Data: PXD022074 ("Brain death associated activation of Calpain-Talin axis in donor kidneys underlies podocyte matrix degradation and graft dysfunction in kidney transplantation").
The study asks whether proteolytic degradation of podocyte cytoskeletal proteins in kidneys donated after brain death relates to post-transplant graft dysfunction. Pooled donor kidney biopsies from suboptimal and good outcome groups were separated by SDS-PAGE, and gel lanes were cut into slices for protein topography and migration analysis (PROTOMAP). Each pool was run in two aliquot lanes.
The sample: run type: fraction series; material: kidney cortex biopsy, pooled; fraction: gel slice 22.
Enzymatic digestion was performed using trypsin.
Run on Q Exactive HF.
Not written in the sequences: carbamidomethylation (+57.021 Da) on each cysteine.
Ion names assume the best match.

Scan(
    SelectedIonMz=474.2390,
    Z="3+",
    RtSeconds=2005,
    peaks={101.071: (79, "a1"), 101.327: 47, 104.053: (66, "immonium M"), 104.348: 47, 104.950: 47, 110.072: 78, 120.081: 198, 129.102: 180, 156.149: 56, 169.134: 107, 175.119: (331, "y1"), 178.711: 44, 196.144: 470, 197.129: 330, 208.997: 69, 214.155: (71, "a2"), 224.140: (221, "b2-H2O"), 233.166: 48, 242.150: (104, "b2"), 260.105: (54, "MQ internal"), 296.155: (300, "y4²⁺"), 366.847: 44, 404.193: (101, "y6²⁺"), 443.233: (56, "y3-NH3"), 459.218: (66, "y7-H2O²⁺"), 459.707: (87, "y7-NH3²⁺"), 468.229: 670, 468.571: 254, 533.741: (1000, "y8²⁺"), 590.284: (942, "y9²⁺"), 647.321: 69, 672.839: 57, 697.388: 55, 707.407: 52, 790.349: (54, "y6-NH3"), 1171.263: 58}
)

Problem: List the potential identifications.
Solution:
1. QLIMQSEMRER - high

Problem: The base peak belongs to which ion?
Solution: m/z 533.741 represents y8²⁺, namely the last 8 residues (MQSEMRER), charge 2+.

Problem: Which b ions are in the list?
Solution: b2.